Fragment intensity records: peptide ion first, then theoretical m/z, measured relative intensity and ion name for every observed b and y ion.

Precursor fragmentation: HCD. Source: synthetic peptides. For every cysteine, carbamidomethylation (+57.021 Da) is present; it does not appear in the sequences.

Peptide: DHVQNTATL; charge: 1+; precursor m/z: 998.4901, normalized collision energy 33
253.093, 100 <b2> / 352.162, 81 <b3>
480.220, 32 <b4> / 594.263, 18 <b5>
695.311, 12 <b6> / 766.348, 9 <b7>

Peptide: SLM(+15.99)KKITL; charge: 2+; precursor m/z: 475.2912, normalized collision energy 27
132.102, 21 <y1> / 201.123, 60 <b2>
233.150, 91 <y2> / 302.678, 1 <b5^2+>
346.234, 4 <y3> / 348.159, 13 <b3>
359.220, 10 <b6^2+> / 375.233, 100 <y6^2+>
409.744, 61 <b7^2+> / 431.775, 37 <y7^2+>
474.329, 27 <y4> / 476.254, 5 <b4>
602.424, 49 <y5> / 604.349, 30 <b5>
717.433, 57 <b6> / 749.459, 88 <y6>
818.480, 10 <b7>

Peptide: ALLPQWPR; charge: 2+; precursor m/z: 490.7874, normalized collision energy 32
175.119, 1 <y1> / 185.128, 33 <b2>
272.172, 4 <y2> / 293.658, 1 <y4^2+>
298.213, 3 <b3> / 342.185, 44 <y5^2+>
398.727, 6 <y6^2+> / 458.251, 12 <y3>
586.310, 10 <y4> / 683.362, 100 <y5>
796.446, 17 <y6> / 909.531, 1 <y7>

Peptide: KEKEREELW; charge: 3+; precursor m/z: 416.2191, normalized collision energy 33
205.097, 75 <y1> / 258.145, 7 <b2>
318.181, 6 <y2> / 336.195, 2 <b5^2+>
400.717, 9 <b6^2+> / 447.224, 2 <y3>
465.238, 100 <b7^2+> / 495.256, 3 <y7^2+>
515.282, 3 <b4> / 521.780, 76 <b8^2+>
732.367, 2 <y5> / 800.426, 3 <b6>
929.469, 28 <b7> / 989.505, 10 <y7>

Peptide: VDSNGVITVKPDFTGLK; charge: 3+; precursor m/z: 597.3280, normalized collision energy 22
147.113, 2 <y1> / 215.103, 31 <b2>
260.197, 1 <y2> / 302.135, 3 <b3>
389.211, 1 <y7^2+> / 416.178, 1 <b4>
453.258, 3 <y8^2+> / 473.199, 1 <b5>
507.285, 1 <b10^2+> / 553.316, 7 <y10^2+>
565.334, 1 <y5> / 572.267, 1 <b6>
609.858, 14 <y11^2+> / 659.392, 4 <y12^2+>
680.361, 1 <y6> / 685.352, 1 <b7>
687.903, 16 <y13^2+> / 744.925, 11 <y14^2+>
777.414, 6 <y7> / 788.441, 100 <y15^2+>
845.954, 58 <y16^2+> / 905.509, 1 <y8>
1004.578, 1 <y9> / 1105.625, 1 <y10>
1218.709, 1 <y11>